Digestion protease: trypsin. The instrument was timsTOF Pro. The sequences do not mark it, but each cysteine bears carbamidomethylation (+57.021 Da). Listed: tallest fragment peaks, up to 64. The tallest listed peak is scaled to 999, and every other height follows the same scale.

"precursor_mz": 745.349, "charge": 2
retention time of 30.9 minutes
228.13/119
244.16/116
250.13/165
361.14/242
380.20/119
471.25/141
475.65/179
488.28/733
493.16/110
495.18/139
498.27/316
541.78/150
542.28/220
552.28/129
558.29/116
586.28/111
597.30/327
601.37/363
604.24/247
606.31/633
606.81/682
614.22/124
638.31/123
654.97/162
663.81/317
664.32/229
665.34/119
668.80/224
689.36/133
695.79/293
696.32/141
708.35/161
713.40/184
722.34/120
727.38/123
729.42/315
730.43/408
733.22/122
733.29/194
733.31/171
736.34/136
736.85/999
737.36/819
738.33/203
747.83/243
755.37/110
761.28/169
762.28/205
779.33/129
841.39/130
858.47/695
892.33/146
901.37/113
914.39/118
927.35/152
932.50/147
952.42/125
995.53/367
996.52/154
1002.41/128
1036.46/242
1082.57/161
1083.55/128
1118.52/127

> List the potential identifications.
YDESHEQIEALR
How sure: 0.99

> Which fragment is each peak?
471.25 → y_4-NH3
488.28 → y_4
495.18 → b_4
498.27 → y_8^2+
541.78 → y_9^2+
597.30 → y_10-H2O^2+
601.37 → y_5
606.31 → y_10^2+
606.81 → y_10^2+ isotope
614.22 → b_5-H2O
663.81 → y_11^2+
729.42 → y_6
733.29 → a_6
736.34 → parent-H2O^2+
736.85 → parent-NH3^2+
761.28 → b_6
858.47 → y_7
995.53 → y_8
1002.41 → b_8
1082.57 → y_9

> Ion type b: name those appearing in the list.
b4, b6 and b8.

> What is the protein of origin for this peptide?
Myosin heavy chain (EDS130_LOCUS32064, A0A815FLX4, Adineta ricciae), residues 1487 to 1498; it is shared, with other genes numbering 2.

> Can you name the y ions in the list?
y4, y5, y6, y7, y8, y9, y10 and y11.

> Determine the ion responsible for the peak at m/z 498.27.
For m/z 498.27, the assignment is y_8^2+: the last 8 residues (HEQIEALR), charge 2+.